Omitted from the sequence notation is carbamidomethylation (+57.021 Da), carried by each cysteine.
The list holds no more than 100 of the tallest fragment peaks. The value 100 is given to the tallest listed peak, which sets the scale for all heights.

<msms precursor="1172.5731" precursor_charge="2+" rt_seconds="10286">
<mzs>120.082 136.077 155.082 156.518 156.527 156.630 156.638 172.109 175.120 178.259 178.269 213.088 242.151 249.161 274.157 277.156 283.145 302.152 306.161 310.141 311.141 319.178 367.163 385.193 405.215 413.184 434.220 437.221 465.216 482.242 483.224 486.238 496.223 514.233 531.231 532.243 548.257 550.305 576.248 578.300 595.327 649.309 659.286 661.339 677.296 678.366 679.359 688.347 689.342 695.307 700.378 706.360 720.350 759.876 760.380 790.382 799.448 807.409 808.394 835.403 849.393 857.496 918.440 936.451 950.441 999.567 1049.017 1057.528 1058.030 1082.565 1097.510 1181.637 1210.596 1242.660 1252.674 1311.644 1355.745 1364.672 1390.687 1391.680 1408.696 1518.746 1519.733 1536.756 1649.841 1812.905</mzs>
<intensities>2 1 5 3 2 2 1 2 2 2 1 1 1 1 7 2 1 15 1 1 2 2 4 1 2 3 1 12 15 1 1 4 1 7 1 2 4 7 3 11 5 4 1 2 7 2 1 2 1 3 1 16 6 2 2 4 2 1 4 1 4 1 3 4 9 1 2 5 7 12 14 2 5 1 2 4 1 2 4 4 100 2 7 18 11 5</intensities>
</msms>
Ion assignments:
| m/z | ion |
|---|---|
| 175.12 | y1 +R |
| 306.16 | y2 +M |
| 434.22 | y3 +Q |
| 649.31 | y5 +TN |
| 720.35 | y6 +A |
| 849.39 | y7 +E |
| 950.44 | y8 +T |
| 1097.51 | y9 +F |
| 1210.60 | y10 +L |
| 1311.64 | y11 +T |
| 1408.70 | y12 +P |
| 1536.76 | y13 +Q |
| 1649.84 | y14 +L |
| 1812.91 | y15 +Y |
| 1057.53 | y18^2+ +PGF |
| 532.24 | b5 |
| 695.31 | b6 +Y |
| 808.39 | b7 +L |
| 936.45 | b8 +Q |
| 1390.69 | y12-H2O |
| 1391.68 | y12-NH3 |
| 1518.75 | y13-H2O |
| 1519.73 | y13-NH3 |
| 759.88 | y13-H2O^2+ |
| 1049.02 | y18-NH3^2+ |
| 213.09 | b2-H2O |
| 310.14 | b3-H2O |
| 367.16 | b4-H2O |
| 514.23 | b5-H2O |
| 677.30 | b6-H2O |
| 790.38 | b7-H2O |
| 918.44 | b8-H2O |
| 155.08 | PG internal |
| 242.15 | LQ internal |
| 249.16 | YL-CO internal |
| 277.16 | YL internal |
| 283.15 | FY-CO internal |
| 302.15 | PGF internal |
| 311.14 | FY internal |
| 405.22 | YLQ internal |
| 465.22 | PGFY internal |
| 578.30 | PGFYL internal |
| 706.36 | PGFYLQ internal |
| 120.08 | Imm-F |
| 136.08 | Imm-Y |
| 760.38 | y13-H2O^2+ iso1 |
| 1058.03 | y18^2+ iso1 |
Assignment: ETPGFYLQPTLFTEATNQMR (prob. 99%)
Mods: none
Chemical formula: C105H158N26O33S
Calculated monoisotopic mass: 2343.1205 Da
Explained intensity: 76%
Backbone bonds with an ion: 15 of 19
Protein match: Probable aldehyde dehydrogenase protein (RHE_CH03161, Q2K5F9)
Position in protein: 355-374
Order not shown by the fragments: E1-T2, P3-F5, T16-N17

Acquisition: The specimen is from Rhizobium etli CFN 42. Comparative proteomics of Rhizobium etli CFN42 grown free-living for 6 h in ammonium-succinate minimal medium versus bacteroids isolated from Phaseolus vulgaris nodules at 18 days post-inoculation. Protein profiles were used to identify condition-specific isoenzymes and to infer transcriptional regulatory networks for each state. Sample details: strain: CFN42; material: bacteroids from root nodules; setting: symbiosis with Phaseolus vulgaris; time: 18 days post-inoculation. The protease used was trypsin. Mass spectrometer: LTQ. Fragmentation method: HCD.